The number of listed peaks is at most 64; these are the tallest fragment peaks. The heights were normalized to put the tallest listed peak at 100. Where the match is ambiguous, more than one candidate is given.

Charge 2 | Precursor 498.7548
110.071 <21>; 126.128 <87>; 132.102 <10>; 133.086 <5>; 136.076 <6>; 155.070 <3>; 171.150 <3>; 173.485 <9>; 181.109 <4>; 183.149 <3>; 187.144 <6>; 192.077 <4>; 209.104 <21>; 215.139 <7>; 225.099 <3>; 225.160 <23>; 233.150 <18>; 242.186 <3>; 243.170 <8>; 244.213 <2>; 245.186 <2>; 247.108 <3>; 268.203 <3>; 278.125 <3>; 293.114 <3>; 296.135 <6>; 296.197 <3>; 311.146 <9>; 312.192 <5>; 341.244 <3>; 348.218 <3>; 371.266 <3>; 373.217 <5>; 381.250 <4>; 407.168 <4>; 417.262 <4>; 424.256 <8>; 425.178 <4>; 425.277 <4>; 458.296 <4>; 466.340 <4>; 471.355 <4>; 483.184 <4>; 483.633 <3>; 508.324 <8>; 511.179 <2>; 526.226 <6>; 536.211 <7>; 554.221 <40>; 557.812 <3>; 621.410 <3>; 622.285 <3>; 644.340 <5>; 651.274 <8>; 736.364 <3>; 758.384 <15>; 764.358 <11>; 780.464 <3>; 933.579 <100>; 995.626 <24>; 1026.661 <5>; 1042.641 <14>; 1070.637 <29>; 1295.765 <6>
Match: AHSEEPLTI
Confidence: almost certain, 99%
Modified residues: none
Theoretical neutral mass: 995.4924 Da
Matched intensity: 29%
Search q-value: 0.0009
Taxon: Homo sapiens
Neutral mass: 995.495 Da
Order not shown by the fragments: A1-H2
Ions assigned: 110.071 imm H | 132.102 y1 | 181.109 a2 | 209.104 b2 | 215.139 y2-H2O | 233.150 y2 | 278.125 b3-H2O | 296.135 b3 | 312.192 int PLT | 407.168 b4-H2O | 425.178 b4 | 425.277 y4-H2O | 483.184 int HSEE | 526.226 a5 | 536.211 b5-H2O | 554.221 b5 | 651.274 b6 | 736.364 a7 | 764.358 b7

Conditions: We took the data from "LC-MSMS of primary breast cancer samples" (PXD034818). The specimen is from Homo sapiens. Sample conditions: material: primary breast tumour tissue; clinical group: breast cancer; treatment: none (no chemotherapy before resection); extract: MHC class I-associated peptides. Enzyme: none (no digestion step). The instrument used was Orbitrap Fusion.